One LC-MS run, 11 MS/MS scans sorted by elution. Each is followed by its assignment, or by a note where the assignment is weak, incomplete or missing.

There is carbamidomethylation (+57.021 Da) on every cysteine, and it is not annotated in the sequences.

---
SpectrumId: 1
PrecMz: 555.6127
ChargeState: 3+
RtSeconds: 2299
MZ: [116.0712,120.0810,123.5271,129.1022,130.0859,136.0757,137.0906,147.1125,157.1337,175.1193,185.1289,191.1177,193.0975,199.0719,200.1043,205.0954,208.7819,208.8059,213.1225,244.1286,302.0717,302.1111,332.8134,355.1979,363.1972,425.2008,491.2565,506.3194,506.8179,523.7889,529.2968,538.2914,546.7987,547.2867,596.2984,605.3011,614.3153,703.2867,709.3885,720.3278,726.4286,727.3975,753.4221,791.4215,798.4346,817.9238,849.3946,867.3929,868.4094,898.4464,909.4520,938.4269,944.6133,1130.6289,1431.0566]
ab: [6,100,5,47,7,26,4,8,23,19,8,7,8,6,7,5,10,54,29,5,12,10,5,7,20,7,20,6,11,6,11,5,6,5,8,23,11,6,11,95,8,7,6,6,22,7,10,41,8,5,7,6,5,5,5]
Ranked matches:
1) AIKESPTAFN(+0.98)NQSTR [high]
Calculated monoisotopic mass: 1663.8166 Da
Bonds covered: 9 of 14
Taxon: Liquorilactobacillus hordei
Fragment annotation: 175.1193 is y1 | 363.1972 is y3 | 491.2565 is y4 | 605.3011 is y5 | 720.3278 is y6 | 867.3929 is y7 | 938.4269 is y8 | 185.1289 is b2 | 529.2968 is b5 | 727.3975 is b7 | 798.4346 is b8 | 849.3946 is y7-H2O | 425.2008 is y7-H2O 2+ | 213.1225 is b4-NH3 2+ | 709.3885 is b7-H2O | 355.1979 is b7-H2O 2+ | 157.1337 is a2 | 120.0810 is imm F

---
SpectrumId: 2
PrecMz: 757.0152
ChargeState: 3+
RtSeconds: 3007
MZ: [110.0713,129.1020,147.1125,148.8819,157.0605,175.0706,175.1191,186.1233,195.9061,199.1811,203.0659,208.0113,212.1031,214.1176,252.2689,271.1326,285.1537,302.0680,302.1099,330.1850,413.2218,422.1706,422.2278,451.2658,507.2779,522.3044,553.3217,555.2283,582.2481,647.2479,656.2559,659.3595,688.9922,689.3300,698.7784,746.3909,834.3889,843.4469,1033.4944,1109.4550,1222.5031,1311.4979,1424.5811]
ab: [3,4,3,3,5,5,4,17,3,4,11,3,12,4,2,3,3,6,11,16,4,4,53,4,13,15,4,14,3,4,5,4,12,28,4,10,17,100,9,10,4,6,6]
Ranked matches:
1) SDPNSVHACGNDGLPSHALYR selected as M+2 [high]
Calculated monoisotopic mass: 2266.0185 Da
Bonds covered: 10 of 20
Taxon: Liquorilactobacillus hordei
Fragment annotation: 175.1191 is y1 | 451.2658 is y3 | 522.3044 is y4 | 659.3595 is y5 | 330.1850 is y5 2+ | 746.3909 is y6 | 843.4469 is y7 | 422.2278 is y7 2+ | 507.2779 is y9 2+ | 834.3889 is y15 2+ | 688.9922 is y19 3+ | 203.0659 is b2 | 1311.4979 is b13 | 656.2559 is b13 2+ | 1424.5811 is b14 | 413.2218 is y7-H2O 2+ | 582.2481 is b6-H2O | 647.2479 is b13-H2O 2+ | 175.0706 is a2 | 212.1031 is int(PN) | 110.0713 is imm H | 689.3300 is y19 3+ isotope

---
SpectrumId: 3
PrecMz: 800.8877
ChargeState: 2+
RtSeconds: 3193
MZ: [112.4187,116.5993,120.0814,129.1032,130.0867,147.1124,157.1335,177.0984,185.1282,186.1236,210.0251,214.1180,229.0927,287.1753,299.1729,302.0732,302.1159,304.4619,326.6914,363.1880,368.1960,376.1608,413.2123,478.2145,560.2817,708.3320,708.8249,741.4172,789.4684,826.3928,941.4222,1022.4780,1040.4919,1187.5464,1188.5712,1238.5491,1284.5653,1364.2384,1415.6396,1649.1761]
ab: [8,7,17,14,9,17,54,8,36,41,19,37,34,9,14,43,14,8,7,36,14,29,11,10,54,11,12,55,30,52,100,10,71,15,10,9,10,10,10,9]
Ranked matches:
1) ALNNFVN(+0.98)GKYDSEK selected as M+1 [fairly high]
Calculated monoisotopic mass: 1598.7577 Da
Bonds covered: 9 of 13
Taxon: Liquorilactobacillus hordei
Fragment annotation: 147.1124 is y1 | 363.1880 is y3 | 478.2145 is y4 | 826.3928 is y7 | 941.4222 is y8 | 1040.4919 is y9 | 1187.5464 is y10 | 1415.6396 is y12 | 708.3320 is y12 2+ | 185.1282 is b2 | 299.1729 is b3 | 413.2123 is b4 | 560.2817 is b5 | 129.1032 is y1-H2O | 130.0867 is y1-NH3 | 1022.4780 is y9-H2O | 1284.5653 is y11-NH3 | 157.1335 is a2 | 186.1236 is int(GK) | 229.0927 is int(NN) | 376.1608 is int(NNF) | 120.0814 is imm F

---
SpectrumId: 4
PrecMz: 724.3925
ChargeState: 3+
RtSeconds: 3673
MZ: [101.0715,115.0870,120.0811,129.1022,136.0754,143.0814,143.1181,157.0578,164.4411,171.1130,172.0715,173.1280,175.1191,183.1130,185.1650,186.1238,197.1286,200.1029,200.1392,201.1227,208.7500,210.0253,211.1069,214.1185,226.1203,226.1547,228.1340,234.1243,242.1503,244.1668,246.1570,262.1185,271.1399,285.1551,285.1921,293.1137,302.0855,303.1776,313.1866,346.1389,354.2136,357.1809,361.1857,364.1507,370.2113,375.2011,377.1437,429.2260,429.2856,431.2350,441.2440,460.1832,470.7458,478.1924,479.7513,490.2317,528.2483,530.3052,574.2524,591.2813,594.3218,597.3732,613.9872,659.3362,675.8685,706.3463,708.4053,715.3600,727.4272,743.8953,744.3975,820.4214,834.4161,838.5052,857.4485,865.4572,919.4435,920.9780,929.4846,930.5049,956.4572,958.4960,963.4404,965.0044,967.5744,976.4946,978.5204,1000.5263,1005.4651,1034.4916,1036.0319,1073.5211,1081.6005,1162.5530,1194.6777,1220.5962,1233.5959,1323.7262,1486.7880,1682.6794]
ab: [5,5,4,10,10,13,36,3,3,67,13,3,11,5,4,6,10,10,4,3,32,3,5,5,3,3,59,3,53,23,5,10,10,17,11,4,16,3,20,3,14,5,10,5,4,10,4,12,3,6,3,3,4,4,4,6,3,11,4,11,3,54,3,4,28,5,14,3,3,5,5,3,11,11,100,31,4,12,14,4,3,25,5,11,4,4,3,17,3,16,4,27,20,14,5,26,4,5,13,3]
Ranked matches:
1) VAAAQGSVYEINEIQPAGKPK selected as M+1 [high]
Calculated monoisotopic mass: 2169.1430 Da
Bonds covered: 14 of 20
Taxon: Liquorilactobacillus hordei
Fragment annotation: 244.1668 is y2 | 429.2856 is y4 | 597.3732 is y6 | 838.5052 is y8 | 967.5744 is y9 | 1081.6005 is y10 | 1194.6777 is y11 | 1323.7262 is y12 | 1486.7880 is y13 | 743.8953 is y13 2+ | 865.4572 is y16 2+ | 929.4846 is y17 2+ | 965.0044 is y18 2+ | 1000.5263 is y19 2+ | 1036.0319 is y20 2+ | 171.1130 is b2 | 242.1503 is b3 | 313.1866 is b4 | 441.2440 is b5 | 129.1022 is y1-H2O | 226.1547 is y2-H2O | 708.4053 is y7-NH3 | 920.9780 is y17-NH3 2+ | 143.1181 is a2 | 285.1921 is a4 | 214.1185 is int(AAA) | 226.1203 is int(PAG) | 271.1399 is int(AAQ) | 354.2136 is int(PAGK) | 101.0715 is imm Q | 136.0754 is imm Y | 744.3975 is y13 2+ isotope

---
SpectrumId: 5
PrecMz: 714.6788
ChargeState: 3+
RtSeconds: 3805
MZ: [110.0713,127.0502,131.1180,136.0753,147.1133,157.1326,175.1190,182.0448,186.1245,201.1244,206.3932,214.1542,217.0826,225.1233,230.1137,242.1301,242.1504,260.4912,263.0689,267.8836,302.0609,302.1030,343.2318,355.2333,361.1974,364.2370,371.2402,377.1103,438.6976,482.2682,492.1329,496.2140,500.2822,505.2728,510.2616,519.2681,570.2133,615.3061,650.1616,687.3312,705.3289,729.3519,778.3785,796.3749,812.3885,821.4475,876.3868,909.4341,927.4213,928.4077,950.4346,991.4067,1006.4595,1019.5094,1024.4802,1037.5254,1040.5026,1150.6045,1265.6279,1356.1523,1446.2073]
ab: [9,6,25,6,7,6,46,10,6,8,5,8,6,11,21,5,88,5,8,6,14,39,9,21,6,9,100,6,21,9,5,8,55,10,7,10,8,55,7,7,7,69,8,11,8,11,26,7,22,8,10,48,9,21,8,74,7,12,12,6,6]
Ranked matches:
1) IQIIHTDSEIDM(+15.99)NDEPVR selected as M+1 [high]
Calculated monoisotopic mass: 2140.0106 Da
Bonds covered: 11 of 17
Taxon: Liquorilactobacillus hordei
Fragment annotation: 175.1190 is y1 | 371.2402 is y3 | 186.1245 is y3 2+ | 500.2822 is y4 | 615.3061 is y5 | 729.3519 is y6 | 876.3868 is y7 | 438.6976 is y7 2+ | 991.4067 is y8 | 496.2140 is y8 2+ | 950.4346 is y16 2+ | 242.1504 is b2 | 355.2333 is b3 | 821.4475 is b7 | 1037.5254 is b9 | 519.2681 is b9 2+ | 1150.6045 is b10 | 1265.6279 is b11 | 482.2682 is y4-H2O | 242.1301 is y4-NH3 2+ | 812.3885 is y7-CH4SO | 927.4213 is y8-CH4SO | 1040.5026 is y9-CH4SO | 225.1233 is b2-NH3 | 1019.5094 is b9-H2O | 510.2616 is b9-H2O 2+ | 214.1542 is a2 | 217.0826 is int(TD) | 263.0689 is int(DM(+15.99)) | 364.2370 is int(IIH) | 377.1103 is int(DM(+15.99)N) | 110.0713 is imm H

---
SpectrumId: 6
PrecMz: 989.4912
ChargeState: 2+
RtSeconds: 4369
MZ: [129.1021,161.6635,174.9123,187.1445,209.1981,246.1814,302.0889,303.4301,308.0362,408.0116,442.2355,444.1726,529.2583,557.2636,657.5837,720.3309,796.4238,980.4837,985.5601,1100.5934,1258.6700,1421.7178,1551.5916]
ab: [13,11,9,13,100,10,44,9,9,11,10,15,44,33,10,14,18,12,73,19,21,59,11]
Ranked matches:
1) N(+0.98)GVDGIYSADPLKDQSAVK [fairly high]
Calculated monoisotopic mass: 1976.9691 Da
Bonds covered: 7 of 18
Taxon: Liquorilactobacillus hordei
Fragment annotation: 246.1814 is y2 | 985.5601 is y9 | 1100.5934 is y10 | 1258.6700 is y12 | 1421.7178 is y13 | 796.4238 is y15 2+ | 444.1726 is b5 | 557.2636 is b6 | 720.3309 is b7 | 129.1021 is y1-H2O | 529.2583 is a6 | 980.4837 is p-H2O 2+

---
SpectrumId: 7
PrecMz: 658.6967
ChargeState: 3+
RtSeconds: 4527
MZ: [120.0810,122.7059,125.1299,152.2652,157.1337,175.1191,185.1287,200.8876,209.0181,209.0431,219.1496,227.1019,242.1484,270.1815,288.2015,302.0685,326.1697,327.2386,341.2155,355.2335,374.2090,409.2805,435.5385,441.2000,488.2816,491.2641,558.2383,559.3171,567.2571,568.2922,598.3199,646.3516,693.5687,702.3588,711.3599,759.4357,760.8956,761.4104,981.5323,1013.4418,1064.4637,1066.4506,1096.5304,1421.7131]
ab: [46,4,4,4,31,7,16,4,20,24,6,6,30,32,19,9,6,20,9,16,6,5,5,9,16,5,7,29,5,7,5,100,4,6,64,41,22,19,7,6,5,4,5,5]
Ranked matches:
1) ALGLVVPEVN(+0.98)GKLDGHAQR [high]
Calculated monoisotopic mass: 1973.0694 Da
Bonds covered: 10 of 18
Taxon: Liquorilactobacillus hordei
Fragment annotation: 175.1191 is y1 | 374.2090 is y3 | 568.2922 is y5 | 981.5323 is y9 | 491.2641 is y9 2+ | 598.3199 is y11 2+ | 1421.7131 is y13 | 711.3599 is y13 2+ | 760.8956 is y14 2+ | 185.1287 is b2 | 242.1484 is b3 | 355.2335 is b4 | 702.3588 is y13-H2O 2+ | 157.1337 is a2 | 327.2386 is a4 | 270.1815 is int(GLV) | 326.1697 is int(VPE) | 409.2805 is int(LVVP) | 441.2000 is int(PEVN(+0.98))

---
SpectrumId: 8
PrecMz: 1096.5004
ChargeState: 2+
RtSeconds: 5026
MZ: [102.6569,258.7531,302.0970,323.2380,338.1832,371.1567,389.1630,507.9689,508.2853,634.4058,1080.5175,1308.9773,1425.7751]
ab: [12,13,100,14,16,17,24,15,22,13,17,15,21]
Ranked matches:
1) ATDTISFDM(+15.99)LNNTNEGLYR selected as M+1 [low]
Fragment annotation: 338.1832 is y2 | 508.2853 is y4 | 1080.5175 is y9 | 389.1630 is b4 | 371.1567 is b4-H2O

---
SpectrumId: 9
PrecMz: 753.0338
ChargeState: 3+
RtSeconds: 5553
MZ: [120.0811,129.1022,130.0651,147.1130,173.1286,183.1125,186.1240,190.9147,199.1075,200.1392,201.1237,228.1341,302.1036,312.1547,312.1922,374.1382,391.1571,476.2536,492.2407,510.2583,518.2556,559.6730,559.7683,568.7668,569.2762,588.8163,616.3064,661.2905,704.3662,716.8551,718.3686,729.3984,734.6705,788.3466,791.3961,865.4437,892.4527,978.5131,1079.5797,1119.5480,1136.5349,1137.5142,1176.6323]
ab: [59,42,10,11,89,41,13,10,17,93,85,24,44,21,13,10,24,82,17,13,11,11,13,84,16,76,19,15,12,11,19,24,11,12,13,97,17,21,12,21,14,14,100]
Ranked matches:
1) GKDIAMIFQDPM(+15.99)TSLDPTMK selected as M+2 [fairly high]
Calculated monoisotopic mass: 2254.0684 Da
Bonds covered: 9 of 19
Fragment annotation: 147.1130 is y1 | 476.2536 is y4 | 704.3662 is y6 | 791.3961 is y7 | 892.4527 is y8 | 1136.5349 is y10 | 568.7668 is y10 2+ | 186.1240 is b2 | 616.3064 is b6 | 729.3984 is b7 | 1119.5480 is b10 | 129.1022 is y1-H2O | 559.7683 is y10-H2O 2+ | 199.1075 is b4-NH3 2+ | 661.2905 is int(PM(+15.99)TSLD) | 120.0811 is imm F

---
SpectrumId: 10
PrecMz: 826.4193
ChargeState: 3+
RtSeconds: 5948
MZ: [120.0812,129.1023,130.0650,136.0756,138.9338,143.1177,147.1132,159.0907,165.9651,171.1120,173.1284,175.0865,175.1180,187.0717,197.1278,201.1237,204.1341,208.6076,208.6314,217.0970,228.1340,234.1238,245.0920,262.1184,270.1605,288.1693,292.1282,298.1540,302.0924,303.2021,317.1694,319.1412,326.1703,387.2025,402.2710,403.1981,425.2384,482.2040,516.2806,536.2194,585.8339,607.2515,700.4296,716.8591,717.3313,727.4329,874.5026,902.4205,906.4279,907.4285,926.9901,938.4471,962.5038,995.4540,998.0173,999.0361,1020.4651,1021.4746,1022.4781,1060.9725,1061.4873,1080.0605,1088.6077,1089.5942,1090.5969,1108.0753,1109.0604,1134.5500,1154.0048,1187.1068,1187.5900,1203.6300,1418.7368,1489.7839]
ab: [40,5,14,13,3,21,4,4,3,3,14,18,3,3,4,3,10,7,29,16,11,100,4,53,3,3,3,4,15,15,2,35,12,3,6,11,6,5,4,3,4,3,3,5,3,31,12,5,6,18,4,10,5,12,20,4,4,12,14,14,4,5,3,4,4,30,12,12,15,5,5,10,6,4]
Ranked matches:
1) NFGYAASYLASKDDVFPVEVVGK selected as M+1 [high]
Calculated monoisotopic mass: 2475.2322 Da
Bonds covered: 15 of 22
Taxon: Liquorilactobacillus hordei
Fragment annotation: 147.1132 is y1 | 204.1341 is y2 | 303.2021 is y3 | 402.2710 is y4 | 727.4329 is y7 | 874.5026 is y8 | 1088.6077 is y10 | 1203.6300 is y11 | 1418.7368 is y13 | 1489.7839 is y14 | 926.9901 is y17 2+ | 962.5038 is y18 2+ | 998.0173 is y19 2+ | 1108.0753 is y21 2+ | 262.1184 is b2 | 319.1412 is b3 | 482.2040 is b4 | 129.1023 is y1-H2O | 245.0920 is b2-NH3 | 536.2194 is b5-NH3 | 607.2515 is b6-NH3 | 234.1238 is a2 | 197.1278 is int(PV) | 292.1282 is int(GYA) | 326.1703 is int(PVE) | 425.2384 is int(PVEV) | 120.0812 is imm F | 136.0756 is imm Y

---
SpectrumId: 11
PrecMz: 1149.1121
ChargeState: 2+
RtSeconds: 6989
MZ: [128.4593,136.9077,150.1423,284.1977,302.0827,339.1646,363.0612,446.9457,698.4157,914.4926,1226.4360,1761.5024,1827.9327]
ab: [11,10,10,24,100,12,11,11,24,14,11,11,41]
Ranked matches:
1) GLIANPNCSTIQMVVALEPLR selected as M+1 [low]
Fragment annotation: 698.4157 is y6 | 1827.9327 is y16 | 914.4926 is y16 2+ | 284.1977 is b3

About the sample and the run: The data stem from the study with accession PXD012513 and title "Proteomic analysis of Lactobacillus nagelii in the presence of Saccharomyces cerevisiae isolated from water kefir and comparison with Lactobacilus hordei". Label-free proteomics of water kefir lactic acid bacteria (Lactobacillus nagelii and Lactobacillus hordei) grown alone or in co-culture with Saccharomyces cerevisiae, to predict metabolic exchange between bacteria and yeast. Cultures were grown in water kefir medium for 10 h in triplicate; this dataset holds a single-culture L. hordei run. Conditions of this sample: organism: Liquorilactobacillus hordei; strain: TMW 1.1822; material: whole culture cells; treatment: none (single culture); time: 10 hour; medium: water kefir medium. Protein digestion was performed with trypsin. The instrument was Q Exactive HF, and the fragmentation method was HCD.